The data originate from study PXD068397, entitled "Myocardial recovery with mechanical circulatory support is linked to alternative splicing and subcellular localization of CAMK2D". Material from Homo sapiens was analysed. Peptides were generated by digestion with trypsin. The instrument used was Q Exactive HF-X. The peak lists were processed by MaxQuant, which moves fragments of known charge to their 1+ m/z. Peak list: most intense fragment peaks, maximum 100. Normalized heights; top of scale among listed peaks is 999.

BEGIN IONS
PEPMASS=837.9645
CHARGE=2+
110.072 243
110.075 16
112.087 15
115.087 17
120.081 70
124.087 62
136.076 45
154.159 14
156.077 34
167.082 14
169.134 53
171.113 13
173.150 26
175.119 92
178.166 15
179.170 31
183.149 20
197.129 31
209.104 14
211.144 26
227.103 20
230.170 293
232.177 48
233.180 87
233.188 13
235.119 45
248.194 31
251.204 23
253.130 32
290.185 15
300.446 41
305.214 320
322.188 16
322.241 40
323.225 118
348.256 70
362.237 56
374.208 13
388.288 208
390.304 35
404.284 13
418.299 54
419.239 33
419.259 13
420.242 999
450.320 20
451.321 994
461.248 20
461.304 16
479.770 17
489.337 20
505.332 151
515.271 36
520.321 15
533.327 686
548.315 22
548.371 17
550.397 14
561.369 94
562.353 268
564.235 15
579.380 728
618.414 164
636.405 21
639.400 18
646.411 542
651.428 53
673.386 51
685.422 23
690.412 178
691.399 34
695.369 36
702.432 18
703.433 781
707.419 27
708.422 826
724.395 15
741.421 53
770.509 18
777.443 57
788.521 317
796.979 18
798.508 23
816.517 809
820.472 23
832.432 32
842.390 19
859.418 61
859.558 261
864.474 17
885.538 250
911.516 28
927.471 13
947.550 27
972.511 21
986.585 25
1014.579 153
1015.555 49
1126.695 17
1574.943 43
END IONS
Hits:
#1 [TMTpro]-DLLGLC[Trioxidation]EQK[TMTpro] (0.90)
Modifications: a TMTpro tag on the N-terminus, trioxidation on C6 and a TMTpro tag on K9; Elemental formula: C59[13C]14H125N13[15N]4O24S; Share of listed intensity explained: 68%; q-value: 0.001; From protein: Exportin-1 (XPO1, O14980); Organism: Homo sapiens; Neutral mass: 1673.914 Da; Stretches of unproven order: none
Peak identities:
- 420.242: b1
- 451.321: y1
- 708.422: y3
- 816.517: b5
- 703.433: b4
- 579.380: y2
- 533.327: b2
- 646.411: b3
- 305.214: intact tag
- 788.521: a5
- 562.353: y2-NH3
- 690.412: y3-H2O
- 618.414: a3
- 505.332: a2
- 561.369: y2-H2O
- 859.418: y4
- 691.399: y3-NH3
- 685.422: b4-H2O
- 798.508: b5-H2O
- 842.390: y4-NH3
- 171.113: int LG